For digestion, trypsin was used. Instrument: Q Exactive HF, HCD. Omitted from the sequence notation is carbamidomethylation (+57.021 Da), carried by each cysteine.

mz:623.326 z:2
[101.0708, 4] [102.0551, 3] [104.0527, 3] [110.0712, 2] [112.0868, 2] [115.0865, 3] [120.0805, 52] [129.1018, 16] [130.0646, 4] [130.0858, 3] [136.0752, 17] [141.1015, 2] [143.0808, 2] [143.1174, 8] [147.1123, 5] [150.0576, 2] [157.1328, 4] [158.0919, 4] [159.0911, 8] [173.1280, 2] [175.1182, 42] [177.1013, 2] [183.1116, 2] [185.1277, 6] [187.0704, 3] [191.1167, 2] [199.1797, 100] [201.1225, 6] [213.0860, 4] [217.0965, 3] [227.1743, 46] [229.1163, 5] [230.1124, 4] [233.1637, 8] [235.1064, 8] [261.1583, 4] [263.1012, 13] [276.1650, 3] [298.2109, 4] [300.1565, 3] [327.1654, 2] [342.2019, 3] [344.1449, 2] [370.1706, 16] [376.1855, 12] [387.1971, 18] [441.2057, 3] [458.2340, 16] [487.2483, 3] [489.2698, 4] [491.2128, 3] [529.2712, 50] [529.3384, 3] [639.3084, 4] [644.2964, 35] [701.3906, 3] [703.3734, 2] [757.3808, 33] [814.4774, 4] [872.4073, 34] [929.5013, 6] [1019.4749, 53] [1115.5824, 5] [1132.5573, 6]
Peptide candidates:
#1 LLFDLDAAPDR	99%
PTMs: none; Formula: C56H88N14O18; Bonds covered: 9 of 10; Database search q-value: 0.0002; Observed mass: 1244.637 Da; Order not fixed by the main ion series: P9-D10
Labelled peaks: {"112.0868": "imm. R-NH3", "115.0865": "internal AA-CO", "120.0805": "imm. F", "143.0808": "internal AA", "158.0919": "y1-NH3", "175.1182": "y1", "187.0704": "internal DA", "199.1797": "a2", "201.1225": "internal DL-CO", "213.0860": "internal PD", "227.1743": "b2", "229.1163": "internal DL", "233.1637": "internal LF-CO", "235.1064": "internal FD-CO", "261.1583": "internal LF", "263.1012": "internal FD", "300.1565": "internal LDA", "344.1449": "internal DLD", "370.1706": "y3-NH3", "376.1855": "internal LFD", "387.1971": "y3", "441.2057": "y4-NH3", "458.2340": "y4", "489.2698": "b4", "491.2128": "internal FDLD", "529.2712": "y5", "644.2964": "y6", "757.3808": "y7", "872.4073": "y8", "1019.4749": "y9", "1132.5573": "y10"}